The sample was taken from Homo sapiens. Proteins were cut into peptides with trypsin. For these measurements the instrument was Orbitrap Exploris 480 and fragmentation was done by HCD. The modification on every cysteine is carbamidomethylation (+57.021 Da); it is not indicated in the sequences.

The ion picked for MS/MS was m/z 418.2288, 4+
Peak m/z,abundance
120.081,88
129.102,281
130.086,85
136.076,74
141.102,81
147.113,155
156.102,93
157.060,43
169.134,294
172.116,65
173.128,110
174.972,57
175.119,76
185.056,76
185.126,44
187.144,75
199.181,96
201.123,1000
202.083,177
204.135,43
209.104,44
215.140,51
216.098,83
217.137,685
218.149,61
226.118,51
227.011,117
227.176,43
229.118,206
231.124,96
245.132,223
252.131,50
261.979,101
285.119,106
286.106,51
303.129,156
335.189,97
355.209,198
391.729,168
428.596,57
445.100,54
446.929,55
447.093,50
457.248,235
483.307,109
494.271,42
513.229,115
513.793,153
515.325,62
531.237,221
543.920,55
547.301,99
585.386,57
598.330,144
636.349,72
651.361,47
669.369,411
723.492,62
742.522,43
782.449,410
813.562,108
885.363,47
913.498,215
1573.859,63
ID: DISNTLIMLADKHAK
Confidence: 0.99
Monoisotopic mass: 1668.8869 Da | Error: -0.5 ppm | Intensity explained: 70% | Backbone bonds with an ion: 11 of 14 | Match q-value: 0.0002 | Protein match: Metastasis-associated protein MTA3 (MTA3, Q9BTC8) | Position in protein: 50-64 | Protein's organism: Homo sapiens | Measured neutral mass: 1668.886 Da
Assignments: 129.102 is y1-H2O | 130.086 is y1-NH3 | 147.113 is y1 | 187.144 is int. TL-CO | 199.181 is int. LI-CO | 201.123 is a2 | 202.083 is int. SN | 209.104 is int. HA | 215.140 is int. TL | 216.098 is int. NT | 217.137 is int. IM-CO | 218.149 is y2 | 227.176 is int. LI | 229.118 is b2 | 245.132 is int. IM | 285.119 is int. SNT-H2O | 303.129 is int. SNT | 335.189 is y6^2 | 355.209 is y3 | 391.729 is y7^2 | 457.248 is y8^2 | 483.307 is y4 | 513.229 is b5-H2O | 513.793 is y9^2 | 531.237 is b5 | 598.330 is y5 | 651.361 is y6-H2O | 669.369 is y6 | 782.449 is y7 | 913.498 is y8